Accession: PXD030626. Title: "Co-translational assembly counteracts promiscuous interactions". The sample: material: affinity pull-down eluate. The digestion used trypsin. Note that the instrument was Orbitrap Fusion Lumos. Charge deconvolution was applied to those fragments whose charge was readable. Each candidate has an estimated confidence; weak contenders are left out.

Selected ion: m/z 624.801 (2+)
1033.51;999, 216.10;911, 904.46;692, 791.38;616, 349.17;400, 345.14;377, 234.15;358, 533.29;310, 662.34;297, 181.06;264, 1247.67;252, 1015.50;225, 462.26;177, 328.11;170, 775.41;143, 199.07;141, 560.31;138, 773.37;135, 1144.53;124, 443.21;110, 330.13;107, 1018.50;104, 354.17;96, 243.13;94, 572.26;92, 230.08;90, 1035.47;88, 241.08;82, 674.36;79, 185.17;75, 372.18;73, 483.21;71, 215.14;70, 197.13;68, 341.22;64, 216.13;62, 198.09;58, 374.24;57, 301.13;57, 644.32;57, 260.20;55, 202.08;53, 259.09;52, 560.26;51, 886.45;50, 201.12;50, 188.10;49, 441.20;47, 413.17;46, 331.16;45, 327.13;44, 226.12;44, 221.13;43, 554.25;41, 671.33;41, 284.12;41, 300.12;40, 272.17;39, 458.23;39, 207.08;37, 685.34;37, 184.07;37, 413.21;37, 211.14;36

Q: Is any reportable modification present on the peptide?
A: No modification to report.

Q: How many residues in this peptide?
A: Its length is 11 residues.

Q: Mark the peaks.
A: 234.15 y2; 349.17 y3; 462.26 y4; 533.29 y5; 662.34 y6; 791.38 y7; 904.46 y8; 1033.51 y9; 216.10 b2; 345.14 b3; 458.23 b4; 216.13 y2-H2O; 331.16 y3-H2O; 644.32 y6-H2O; 773.37 y7-H2O; 886.45 y8-H2O; 1015.50 y9-H2O; 198.09 b2-H2O; 199.07 b2-NH3; 327.13 b3-H2O; 328.11 b3-NH3; 441.20 b4-NH3; 188.10 a2; 215.14 internal EL-CO; 241.08 internal EE-H2O; 243.13 internal EL; 259.09 internal EE; 330.13 internal EEA; 354.17 internal ELE-H2O; 372.18 internal ELE; 443.21 internal LEEA

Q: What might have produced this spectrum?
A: SQELEEAIDSK (prob. 0.99)

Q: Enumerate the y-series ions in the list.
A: y2, y3, y4, y5, y6, y7, y8 and y9.

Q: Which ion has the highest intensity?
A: mz=1033.51; ion=y9; description=the last 9 residues (ELEEAIDSK), charge 1+

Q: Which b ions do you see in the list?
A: b2, b3 and b4.